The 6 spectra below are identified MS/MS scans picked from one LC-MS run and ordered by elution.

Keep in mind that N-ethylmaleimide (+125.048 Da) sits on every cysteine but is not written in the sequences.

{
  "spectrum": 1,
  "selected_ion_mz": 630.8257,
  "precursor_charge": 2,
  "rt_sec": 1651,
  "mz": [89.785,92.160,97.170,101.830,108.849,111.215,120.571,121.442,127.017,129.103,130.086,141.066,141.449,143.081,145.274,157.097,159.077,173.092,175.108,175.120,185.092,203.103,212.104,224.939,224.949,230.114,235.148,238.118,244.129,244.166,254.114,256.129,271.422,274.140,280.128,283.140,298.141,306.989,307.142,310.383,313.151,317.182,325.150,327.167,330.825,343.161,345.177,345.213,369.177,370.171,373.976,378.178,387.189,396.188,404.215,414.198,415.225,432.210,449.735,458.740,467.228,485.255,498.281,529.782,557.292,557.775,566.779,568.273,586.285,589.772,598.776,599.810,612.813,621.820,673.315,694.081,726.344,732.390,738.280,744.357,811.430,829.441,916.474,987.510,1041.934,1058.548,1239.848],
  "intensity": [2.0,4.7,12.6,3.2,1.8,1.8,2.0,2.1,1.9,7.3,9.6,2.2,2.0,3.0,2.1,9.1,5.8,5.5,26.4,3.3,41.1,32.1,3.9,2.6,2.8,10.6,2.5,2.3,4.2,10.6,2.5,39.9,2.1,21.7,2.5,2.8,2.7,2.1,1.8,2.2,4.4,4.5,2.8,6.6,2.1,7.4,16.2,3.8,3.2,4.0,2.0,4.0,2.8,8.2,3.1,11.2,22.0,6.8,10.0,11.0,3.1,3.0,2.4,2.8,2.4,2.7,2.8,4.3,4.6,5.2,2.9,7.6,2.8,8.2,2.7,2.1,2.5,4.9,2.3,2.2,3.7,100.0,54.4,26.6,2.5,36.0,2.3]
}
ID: TTAASPSAQTTPK
Conf.: 0.99
Precursor error: +0.9 ppm | Residues the ladder does not order: S7-T10, P12-K13
Marked peaks:
y1-18 129.10
y1-17 130.09
internal-AS-18 141.07
internal-AA 143.08
internal-AS 159.08
internal-TA 173.09
a2 175.11
b2-18 185.09
b2 203.10
internal-QT-18 212.10
internal-QT 230.11
internal-TAA 244.13
y2 244.17
b3-18 256.13
b3 274.14
a4 317.18
b4-18 327.17
internal-ASPS 343.16
b4 345.18
y3 345.21
a5 404.22
b5-18 414.20
y8^2 415.23
b5 432.21
y9-18^2 449.74
y9^2 458.74
y10-18^2 485.26
y11^2 529.78
y5-17 557.29
internal-PSAQTT 586.29
prec-18^2 621.82
y7 732.39
y8-18 811.43
y8 829.44
y9 916.47
y10 987.51
y11 1058.55

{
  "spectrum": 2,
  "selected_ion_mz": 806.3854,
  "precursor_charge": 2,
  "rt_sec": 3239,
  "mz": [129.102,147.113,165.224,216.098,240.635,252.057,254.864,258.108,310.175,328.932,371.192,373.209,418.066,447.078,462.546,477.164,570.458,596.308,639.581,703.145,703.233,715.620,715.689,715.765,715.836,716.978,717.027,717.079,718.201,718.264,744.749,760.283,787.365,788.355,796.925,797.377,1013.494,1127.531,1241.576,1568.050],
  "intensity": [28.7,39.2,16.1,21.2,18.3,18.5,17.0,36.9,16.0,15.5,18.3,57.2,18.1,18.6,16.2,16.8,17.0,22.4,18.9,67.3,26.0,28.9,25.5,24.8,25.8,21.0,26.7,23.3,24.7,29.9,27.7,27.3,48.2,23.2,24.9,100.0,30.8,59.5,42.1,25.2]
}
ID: QELNGGGSTTATANYK
Conf.: 0.90
Precursor error: +1.6 ppm | Residues the ladder does not order: Q1-E2, G7-A11, T12-N14
Marked peaks:
y1-18 129.10
y1 147.11
b2 258.11
y2 310.18
b3 371.19
y5 596.31
prec-18^2 797.38
y10 1013.49
y12 1127.53
y13 1241.58

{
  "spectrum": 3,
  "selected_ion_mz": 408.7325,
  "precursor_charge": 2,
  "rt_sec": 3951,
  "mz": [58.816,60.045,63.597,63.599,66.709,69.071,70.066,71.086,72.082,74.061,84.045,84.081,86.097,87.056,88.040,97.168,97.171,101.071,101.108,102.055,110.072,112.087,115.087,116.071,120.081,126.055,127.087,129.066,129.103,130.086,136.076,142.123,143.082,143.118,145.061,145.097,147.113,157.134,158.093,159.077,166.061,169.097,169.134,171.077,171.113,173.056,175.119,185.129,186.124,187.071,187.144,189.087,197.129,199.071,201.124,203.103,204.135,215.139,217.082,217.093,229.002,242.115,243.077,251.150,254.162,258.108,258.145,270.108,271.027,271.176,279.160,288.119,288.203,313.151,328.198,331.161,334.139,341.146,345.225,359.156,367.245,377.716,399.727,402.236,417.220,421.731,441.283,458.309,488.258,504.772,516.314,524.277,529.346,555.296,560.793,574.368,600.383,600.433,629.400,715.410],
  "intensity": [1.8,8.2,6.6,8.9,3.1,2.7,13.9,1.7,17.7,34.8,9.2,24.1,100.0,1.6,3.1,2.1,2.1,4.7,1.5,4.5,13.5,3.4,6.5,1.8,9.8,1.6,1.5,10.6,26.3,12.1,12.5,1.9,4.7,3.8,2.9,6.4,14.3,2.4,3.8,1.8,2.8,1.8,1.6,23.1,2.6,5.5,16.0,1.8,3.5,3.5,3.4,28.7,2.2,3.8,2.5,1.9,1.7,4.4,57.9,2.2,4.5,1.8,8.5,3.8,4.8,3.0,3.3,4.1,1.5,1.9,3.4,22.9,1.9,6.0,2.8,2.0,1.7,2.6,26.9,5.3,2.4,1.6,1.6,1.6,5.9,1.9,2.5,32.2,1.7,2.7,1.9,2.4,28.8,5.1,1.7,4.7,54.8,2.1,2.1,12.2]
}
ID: TDAALGLR
Conf.: 0.99
Precursor error: +0.4 ppm | Residues the ladder does not order: none
Marked peaks:
a1 74.06
Imm-L/I 86.10
Imm-D 88.04
Imm-R-17 112.09
internal-AA-28 115.09
internal-AA 143.08
internal-LG-28 143.12
internal-AL-28 157.13
y1-17 158.09
internal-DA-28 159.08
internal-LG 171.11
y1 175.12
internal-AL 185.13
internal-DA 187.07
a2 189.09
b2-18 199.07
b2 217.08
internal-DAA 258.11
b3-18 270.11
y2-17 271.18
b3 288.12
y2 288.20
y3-17 328.20
a4 331.16
b4-18 341.15
y3 345.23
b4 359.16
prec-18^2 399.73
y4-17 441.28
y4 458.31
y5 529.35
y6 600.38
y7 715.41

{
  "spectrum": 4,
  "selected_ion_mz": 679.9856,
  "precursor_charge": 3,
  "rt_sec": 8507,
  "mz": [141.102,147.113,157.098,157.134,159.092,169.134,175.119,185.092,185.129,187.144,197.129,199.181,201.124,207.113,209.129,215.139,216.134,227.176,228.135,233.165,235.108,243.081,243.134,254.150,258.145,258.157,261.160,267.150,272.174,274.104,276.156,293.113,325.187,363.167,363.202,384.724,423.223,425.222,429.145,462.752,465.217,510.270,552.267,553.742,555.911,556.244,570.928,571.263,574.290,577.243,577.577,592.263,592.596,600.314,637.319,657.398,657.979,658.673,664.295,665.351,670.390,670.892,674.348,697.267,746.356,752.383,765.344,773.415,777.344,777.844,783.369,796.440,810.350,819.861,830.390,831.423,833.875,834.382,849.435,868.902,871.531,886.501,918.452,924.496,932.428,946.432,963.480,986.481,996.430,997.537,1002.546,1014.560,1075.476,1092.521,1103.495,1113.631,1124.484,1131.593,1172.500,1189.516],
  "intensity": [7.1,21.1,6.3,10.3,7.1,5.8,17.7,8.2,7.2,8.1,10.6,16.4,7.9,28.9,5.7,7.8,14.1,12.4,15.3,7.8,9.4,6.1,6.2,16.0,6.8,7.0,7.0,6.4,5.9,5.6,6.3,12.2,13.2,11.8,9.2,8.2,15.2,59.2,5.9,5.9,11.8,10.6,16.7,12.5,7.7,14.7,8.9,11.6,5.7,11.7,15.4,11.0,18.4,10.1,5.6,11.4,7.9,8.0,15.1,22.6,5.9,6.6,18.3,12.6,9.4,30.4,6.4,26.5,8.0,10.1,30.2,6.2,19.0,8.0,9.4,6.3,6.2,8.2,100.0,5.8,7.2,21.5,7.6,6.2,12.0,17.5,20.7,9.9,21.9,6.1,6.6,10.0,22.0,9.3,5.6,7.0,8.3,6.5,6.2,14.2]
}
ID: SKFFSGEYENPSLEFEK
Conf.: 0.99
Precursor error: -0.9 ppm | Residues the ladder does not order: S1-K2, S5-E7
Marked peaks:
y1 147.11
b2 216.13
y2-18 258.15
internal-SGE 274.10
y2 276.16
b3 363.20
y3 423.22
y7^2 425.22
b4 510.27
y4 552.27
internal-PSLEF 574.29
y5 665.35
y6 752.38
b7 783.37
y7-18 831.42
y7 849.44
b8 946.43
y8 963.48
b9 1075.48
y9 1092.52
b10-17 1172.50
b10 1189.52

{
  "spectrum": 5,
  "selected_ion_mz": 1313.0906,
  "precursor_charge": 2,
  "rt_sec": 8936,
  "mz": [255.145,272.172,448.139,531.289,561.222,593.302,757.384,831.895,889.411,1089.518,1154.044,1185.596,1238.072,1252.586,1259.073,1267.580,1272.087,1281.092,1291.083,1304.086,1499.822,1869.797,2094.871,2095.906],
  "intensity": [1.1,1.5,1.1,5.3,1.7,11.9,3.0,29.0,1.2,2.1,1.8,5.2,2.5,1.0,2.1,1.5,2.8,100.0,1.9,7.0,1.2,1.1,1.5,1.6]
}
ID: [Acetyl]-M[Oxidation]EEISSLDSFGADSNARPESATPR
Conf.: 0.90
Precursor error: +0.2 ppm | Residues the ladder does not order: M1-E2, S5-L7, S9-D13, S14-R17, P18-E19, S20-T22, P23-R24
Marked peaks:
y2-17 255.15
y2 272.17
b3 448.14
y5 531.29
b4 561.22
y7 757.38
y16^2 831.90
y17^2 889.41
y21^2 1089.52
y22^2 1154.04
y11 1185.60
prec-64^2 1281.09
prec-18^2 1304.09
b19 2094.87

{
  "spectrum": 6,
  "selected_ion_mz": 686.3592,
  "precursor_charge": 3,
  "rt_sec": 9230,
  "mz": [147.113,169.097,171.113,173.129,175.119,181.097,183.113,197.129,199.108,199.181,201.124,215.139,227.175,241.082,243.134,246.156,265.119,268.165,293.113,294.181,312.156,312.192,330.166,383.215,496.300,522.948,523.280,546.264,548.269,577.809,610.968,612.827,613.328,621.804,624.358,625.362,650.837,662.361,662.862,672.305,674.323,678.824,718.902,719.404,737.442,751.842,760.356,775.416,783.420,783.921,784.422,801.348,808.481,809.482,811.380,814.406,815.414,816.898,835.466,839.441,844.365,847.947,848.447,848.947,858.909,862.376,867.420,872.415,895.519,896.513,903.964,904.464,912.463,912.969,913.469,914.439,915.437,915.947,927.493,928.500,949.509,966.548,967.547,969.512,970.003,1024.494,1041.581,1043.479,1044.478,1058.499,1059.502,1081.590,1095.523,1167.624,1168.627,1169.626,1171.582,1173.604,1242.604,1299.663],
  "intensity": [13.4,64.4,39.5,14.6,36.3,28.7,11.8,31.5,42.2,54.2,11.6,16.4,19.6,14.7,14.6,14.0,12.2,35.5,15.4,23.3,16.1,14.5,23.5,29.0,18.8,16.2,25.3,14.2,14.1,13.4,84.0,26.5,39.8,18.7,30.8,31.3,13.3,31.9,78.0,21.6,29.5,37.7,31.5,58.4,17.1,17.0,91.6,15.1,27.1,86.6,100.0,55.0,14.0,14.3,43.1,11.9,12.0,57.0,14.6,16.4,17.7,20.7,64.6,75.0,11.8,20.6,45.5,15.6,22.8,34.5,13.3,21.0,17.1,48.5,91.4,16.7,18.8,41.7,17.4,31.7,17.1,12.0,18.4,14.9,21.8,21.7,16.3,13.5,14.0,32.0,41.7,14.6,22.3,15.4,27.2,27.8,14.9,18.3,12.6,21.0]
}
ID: LLPTIYNFANVHQQQDR
Conf.: 0.99
Precursor error: +3.3 ppm | Residues the ladder does not order: N10-V11, Q14-D16
Marked peaks:
y1 175.12
a2 199.18
b2 227.18
y4-17^2 265.12
internal-LPT-18 294.18
internal-LPT 312.19
y4 546.26
y9^2 548.27
y15^3 610.97
y10^2 621.80
y5 674.32
y11^2 678.82
y12-17^2 751.84
y12^2 760.36
y6 811.38
y13^2 816.90
y14-17^2 858.91
y14^2 867.42
y15^2 915.95
y8 1024.49
y9 1095.52
y10 1242.60
Likely also present: LSEILQFYQTK [z=2] - y1 147.11, b2 201.12, b3 330.17, y6 814.41, y7 927.49, y9 1169.63

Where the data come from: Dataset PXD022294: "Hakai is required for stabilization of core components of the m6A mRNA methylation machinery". The sample was taken from Drosophila melanogaster. Sample conditions: strain: S2R+; material: cells; genotype: control knockdown (lacZ dsRNA). The proteins had been digested by trypsin. Spectra were recorded on Q Exactive Plus using HCD fragmentation.